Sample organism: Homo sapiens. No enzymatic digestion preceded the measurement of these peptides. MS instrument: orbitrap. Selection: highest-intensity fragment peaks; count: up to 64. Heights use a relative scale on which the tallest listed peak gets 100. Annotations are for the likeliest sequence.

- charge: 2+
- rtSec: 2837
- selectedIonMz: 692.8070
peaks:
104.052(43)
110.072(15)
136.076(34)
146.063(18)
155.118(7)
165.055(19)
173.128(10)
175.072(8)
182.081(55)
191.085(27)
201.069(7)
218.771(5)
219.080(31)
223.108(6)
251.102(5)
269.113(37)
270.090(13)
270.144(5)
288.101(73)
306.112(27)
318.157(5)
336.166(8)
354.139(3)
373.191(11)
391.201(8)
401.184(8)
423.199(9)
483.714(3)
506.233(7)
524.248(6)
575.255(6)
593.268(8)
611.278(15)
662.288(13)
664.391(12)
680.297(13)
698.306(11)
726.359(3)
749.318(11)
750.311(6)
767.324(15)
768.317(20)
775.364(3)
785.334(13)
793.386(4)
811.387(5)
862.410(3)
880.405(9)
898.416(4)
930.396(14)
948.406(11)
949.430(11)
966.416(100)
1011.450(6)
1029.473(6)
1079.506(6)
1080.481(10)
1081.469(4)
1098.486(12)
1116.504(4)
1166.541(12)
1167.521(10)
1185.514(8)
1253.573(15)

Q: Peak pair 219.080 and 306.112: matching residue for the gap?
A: Observed 87.032, residue mass 87.032, matched to serine (S).

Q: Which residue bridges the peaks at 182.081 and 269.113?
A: The gap comes to 87.032. The residue that fits is serine (S), residue mass 87.032.

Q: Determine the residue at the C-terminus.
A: Tyrosine, Y.

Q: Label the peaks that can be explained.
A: {"104.052": "imm M", "110.072": "imm H", "136.076": "imm Y", "175.072": "int(SS)", "182.081": "y1", "191.085": "a2", "201.069": "b2-H2O", "219.080": "b2", "251.102": "y2-H2O", "269.113": "y2", "288.101": "b3-H2O", "306.112": "b3", "318.157": "int(PTH-H2O)", "336.166": "int(PTH)", "401.184": "b4-H2O", "423.199": "int(PTHS)", "483.714": "y9²⁺", "506.233": "b10-H2O²⁺", "524.248": "int(PTHST)", "593.268": "b12-H2O²⁺", "611.278": "int(PTHSTS)", "750.311": "y7-H2O", "768.317": "y7", "948.406": "y9-H2O", "966.416": "y9", "1011.450": "b10-H2O", "1029.473": "b10", "1079.506": "y10", "1098.486": "b11-H2O", "1116.504": "b11", "1166.541": "y11", "1185.514": "b12-H2O", "1253.573": "y12"}

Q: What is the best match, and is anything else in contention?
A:
#1 MSSLPTHSTSSSY (99%)

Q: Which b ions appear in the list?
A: b2, b3, b10 and b11.

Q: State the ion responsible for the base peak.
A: The ion observed at m/z 966.416 is y9. It represents the last 9 residues (PTHSTSSSY), charge 1+.